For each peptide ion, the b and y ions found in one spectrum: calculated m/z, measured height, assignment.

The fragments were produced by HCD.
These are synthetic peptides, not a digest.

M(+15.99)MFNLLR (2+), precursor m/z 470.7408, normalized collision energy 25
mz[662.40]=100 y5 / mz[515.33]=36 y4 / mz[279.08]=21 b2 / mz[793.44]=20 y6 / mz[175.12]=14 y1 / mz[401.29]=12 y3 /
mz[288.20]=12 y2 / mz[426.15]=10 b3 / mz[653.28]=3 b5 / mz[331.70]=2 y5^2 / mz[540.19]=2 b4 / mz[766.36]=1 b6 /
mz[397.22]=1 y6^2

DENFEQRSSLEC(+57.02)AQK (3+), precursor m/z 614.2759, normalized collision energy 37
mz[245.08]=100 b2 / mz[741.85]=79 y12^2 / mz[147.11]=75 y1 / mz[798.88]=67 y13^2 / mz[668.32]=66 y11^2 / mz[603.80]=51 y10^2 /
mz[506.24]=45 y4 / mz[635.28]=42 y5 / mz[346.21]=36 y3 / mz[275.17]=32 y2 / mz[748.37]=28 y6 / mz[359.12]=27 b3 /
mz[539.77]=23 y9^2 / mz[835.40]=13 y7 / mz[922.43]=12 y8 / mz[1206.59]=8 y10

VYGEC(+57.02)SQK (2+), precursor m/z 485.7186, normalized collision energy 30
mz[708.30]=100 y6 / mz[871.36]=42 y7 / mz[522.23]=16 y4 / mz[147.11]=8 y1 / mz[263.14]=8 b2 / mz[362.20]=6 y3 /
mz[436.18]=6 y7^2 / mz[275.17]=4 y2

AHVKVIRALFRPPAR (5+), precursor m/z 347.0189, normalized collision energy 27
mz[399.58]=100 y10^3 / mz[432.61]=78 y11^3 / mz[475.31]=39 y12^3 / mz[209.10]=33 b2 / mz[508.33]=21 y13^3 / mz[436.27]=17 b4 /
mz[440.26]=17 y4 / mz[308.17]=16 b3 / mz[372.22]=10 y6^2 / mz[464.28]=9 y8^2 / mz[361.89]=8 y9^3 / mz[175.12]=7 y1 /
mz[343.21]=7 y3 / mz[379.24]=4 b10^3 / mz[220.63]=4 y4^2 / mz[246.16]=3 y2 / mz[324.71]=3 b6^2 / mz[298.68]=1 y5^2 /
mz[494.82]=1 b9^2 / mz[463.63]=1 b12^3 / mz[431.28]=1 b11^3 / mz[268.17]=1 b5^2 / mz[218.64]=1 b4^2 / mz[535.34]=1 b5 /
mz[402.76]=1 b7^2 / mz[268.84]=1 b7^3

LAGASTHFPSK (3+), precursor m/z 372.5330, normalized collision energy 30
mz[466.24]=100 y9^2 / mz[485.24]=94 b10^2 / mz[501.75]=78 y10^2 / mz[331.20]=62 y3 / mz[478.27]=40 y4 / mz[147.11]=33 y1 /
mz[402.21]=32 y7^2 / mz[185.13]=32 b2 / mz[437.72]=27 y8^2 / mz[308.17]=25 y5^2 / mz[803.40]=25 y7 / mz[234.14]=19 y2 /
mz[615.32]=19 y5 / mz[716.37]=14 y6 / mz[358.69]=10 y6^2 / mz[393.20]=9 b8^2 / mz[874.44]=8 y8 / mz[313.19]=8 b4 /
mz[501.27]=5 b6 / mz[931.46]=5 y9 / mz[242.15]=4 b3

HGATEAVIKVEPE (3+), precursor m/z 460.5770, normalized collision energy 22
mz[568.31]=100 b11^2 / mz[567.25]=98 b6 / mz[245.11]=76 y2 / mz[148.06]=61 y1 / mz[714.40]=58 y6 / mz[496.22]=38 b5 /
mz[666.32]=37 b7 / mz[601.32]=25 y5 / mz[779.40]=18 b8 / mz[616.84]=14 b12^2 / mz[503.79]=13 b10^2 / mz[284.13]=12 b6^2 /
mz[813.47]=10 y7 / mz[357.71]=9 y6^2 / mz[333.66]=7 b7^2 / mz[407.24]=7 y7^2 / mz[367.17]=6 b4 / mz[390.21]=4 b8^2

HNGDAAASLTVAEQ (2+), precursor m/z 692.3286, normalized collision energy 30
mz[147.08]=100 y1 / mz[1037.50]=25 b11 / mz[637.27]=23 b7 / mz[938.43]=23 b10 / mz[1108.54]=22 b12 / mz[1237.58]=19 b13 /
mz[469.72]=19 b10^2 / mz[276.12]=18 y2 / mz[347.16]=18 y3 / mz[837.38]=17 b9 / mz[724.30]=12 b8 / mz[566.23]=9 b6 /
mz[252.11]=8 b2 / mz[446.22]=8 y4 / mz[424.16]=6 b4 / mz[362.65]=5 b8^2 / mz[495.19]=4 b5

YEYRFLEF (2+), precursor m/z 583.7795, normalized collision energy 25
mz[1001.47]=100 b7 / mz[874.45]=86 y6 / mz[166.09]=83 y1 / mz[872.43]=71 b6 / mz[293.11]=43 b2 / mz[1003.49]=22 y7 /
mz[759.35]=15 b5 / mz[711.38]=12 y5 / mz[436.72]=8 b6^2 / mz[612.28]=8 b4

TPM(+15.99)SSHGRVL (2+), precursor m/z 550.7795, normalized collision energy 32
mz[500.26]=100 y9^2 / mz[755.42]=60 y7 / mz[451.73]=27 y8^2 / mz[668.38]=26 y6 / mz[581.35]=24 y5 / mz[902.45]=22 y8 /
mz[444.29]=21 y4 / mz[485.23]=13 b9^2 / mz[199.11]=10 b2 / mz[435.70]=8 b8^2 / mz[378.21]=7 y7^2 / mz[334.70]=3 y6^2 /
mz[132.10]=3 y1 / mz[346.14]=3 b3

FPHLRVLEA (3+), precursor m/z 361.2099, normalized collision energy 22
mz[496.79]=100 b8^2 / mz[432.27]=69 b7^2 / mz[375.72]=32 b6^2 / mz[467.78]=27 y8^2 / mz[326.19]=12 b5^2 / mz[245.13]=9 b2 /
mz[750.44]=7 b6 / mz[382.19]=6 b3 / mz[419.25]=5 y7^2 / mz[700.44]=3 y6 / mz[651.37]=3 b5 / mz[863.53]=2 b7 /
mz[587.35]=2 y5 / mz[219.10]=1 y2 / mz[191.60]=1 b3^2 / mz[431.25]=1 y4 / mz[495.27]=1 b4 / mz[837.49]=1 y7